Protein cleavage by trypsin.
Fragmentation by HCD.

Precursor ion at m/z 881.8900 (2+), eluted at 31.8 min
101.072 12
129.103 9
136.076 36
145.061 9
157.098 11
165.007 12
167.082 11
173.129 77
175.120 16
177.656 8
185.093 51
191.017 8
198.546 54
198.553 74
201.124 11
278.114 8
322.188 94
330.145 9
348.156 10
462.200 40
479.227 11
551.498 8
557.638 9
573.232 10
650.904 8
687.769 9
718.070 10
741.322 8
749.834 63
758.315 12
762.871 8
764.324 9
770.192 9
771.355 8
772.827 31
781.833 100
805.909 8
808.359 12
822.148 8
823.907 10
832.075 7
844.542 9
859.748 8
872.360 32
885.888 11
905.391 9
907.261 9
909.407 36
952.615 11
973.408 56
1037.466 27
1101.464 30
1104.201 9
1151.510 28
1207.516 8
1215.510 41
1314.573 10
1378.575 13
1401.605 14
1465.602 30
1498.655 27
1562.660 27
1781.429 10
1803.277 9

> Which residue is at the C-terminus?
R (arginine).

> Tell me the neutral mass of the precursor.
It comes to 1761.765 Da, via (m/z − 1.00728) × 2.

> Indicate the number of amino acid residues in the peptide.
Peptide length = 15 residues.

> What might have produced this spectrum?
TVPSYNQTNSSM[Oxidation]DFR
Est. probability: 0.99
Alternatives: none found

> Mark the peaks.
101.072 -> immonium Q, 136.076 -> immonium Y, 157.098 -> int(PS-CO), 167.082 -> int(PS-H2O), 173.129 -> a2, 175.120 -> y1, 185.093 -> int(PS), 201.124 -> b2, 278.114 -> int(YN), 322.188 -> y2, 330.145 -> int(PSY-H2O), 348.156 -> int(PSY), 462.200 -> int(PSYN), 749.834 -> y13-CH4SO++, 758.315 -> y6, 772.827 -> y13-H2O++, 781.833 -> y13++, 808.359 -> y7-CH4SO, 872.360 -> y7, 909.407 -> y8-CH4SO, 973.408 -> y8, 1037.466 -> y9-CH4SO, 1101.464 -> y9, 1151.510 -> y10-CH4SO, 1215.510 -> y10, 1314.573 -> y11-CH4SO, 1378.575 -> y11, 1401.605 -> y12-CH4SO, 1465.602 -> y12, 1498.655 -> y13-CH4SO, 1562.660 -> y13

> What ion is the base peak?
The peak at m/z 781.833 is assigned to y13++, which represents the last 13 residues (PSYNQTNSSMDFR), charge 2+.

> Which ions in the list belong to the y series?
y1, y2, y6, y7, y8, y9, y10, y11, y12 and y13.